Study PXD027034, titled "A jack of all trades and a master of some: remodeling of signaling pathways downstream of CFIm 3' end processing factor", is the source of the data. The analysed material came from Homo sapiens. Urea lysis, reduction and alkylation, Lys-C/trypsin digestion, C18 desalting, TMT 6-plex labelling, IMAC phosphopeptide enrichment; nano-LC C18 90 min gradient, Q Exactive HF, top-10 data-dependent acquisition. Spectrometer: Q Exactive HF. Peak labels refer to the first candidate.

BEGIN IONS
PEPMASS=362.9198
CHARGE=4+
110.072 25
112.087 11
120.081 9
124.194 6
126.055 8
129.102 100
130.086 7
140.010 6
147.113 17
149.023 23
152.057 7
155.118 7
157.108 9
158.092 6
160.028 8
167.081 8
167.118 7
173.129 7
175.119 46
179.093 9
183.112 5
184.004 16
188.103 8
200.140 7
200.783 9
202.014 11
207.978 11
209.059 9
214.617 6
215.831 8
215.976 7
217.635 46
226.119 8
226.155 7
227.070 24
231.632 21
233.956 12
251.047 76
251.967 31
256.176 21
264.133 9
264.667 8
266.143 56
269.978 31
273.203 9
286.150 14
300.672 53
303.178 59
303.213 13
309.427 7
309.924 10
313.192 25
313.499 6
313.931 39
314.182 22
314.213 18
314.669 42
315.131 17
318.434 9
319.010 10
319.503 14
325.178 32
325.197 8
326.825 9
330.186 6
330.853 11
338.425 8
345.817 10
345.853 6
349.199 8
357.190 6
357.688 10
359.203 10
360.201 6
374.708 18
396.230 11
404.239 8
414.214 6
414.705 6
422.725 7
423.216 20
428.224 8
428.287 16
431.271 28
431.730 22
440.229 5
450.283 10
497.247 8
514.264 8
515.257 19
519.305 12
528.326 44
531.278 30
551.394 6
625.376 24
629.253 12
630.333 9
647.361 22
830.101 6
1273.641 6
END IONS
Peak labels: y(1) at 175.119; y(2) at 303.178; y(3) at 431.271; y(4) at 528.326; y(4)^2+ at 264.667; y(5) at 625.376; y(5)^2+ at 313.192; b(2) at 256.176; y(1)-H2O at 157.108; y(1)-NH3 at 158.092; y(2)-NH3 at 286.150; y(7)-H3PO4^2+ at 396.230; b(2)-NH3^2+ at 120.081; b(3)-H3PO4 at 325.197; b(4)-H3PO4^2+ at 231.632; b(5)-H3PO4 at 629.253; b(5)-H3PO4^2+ at 315.131; prec-H3PO4^4+ at 338.425; imm(H) at 110.072; imm(R-NH3) at 112.087
Sequences that fit:
* RVS(ph)HS(ph)PPPKQR (0.99)
Modifications: phosphorylation on S3 and phosphorylation on S5 | Precursor mass error: +1.0 ppm | Matched intensity: 25% | Bond coverage: 6 of 10 | Protein: Serine/arginine repetitive matrix protein 1 (SRRM1, Q8IYB3) | Residues: 634-644 | Neutral mass: 1447.650 Da | Residues the ladder does not order: R1-V2, S3-P6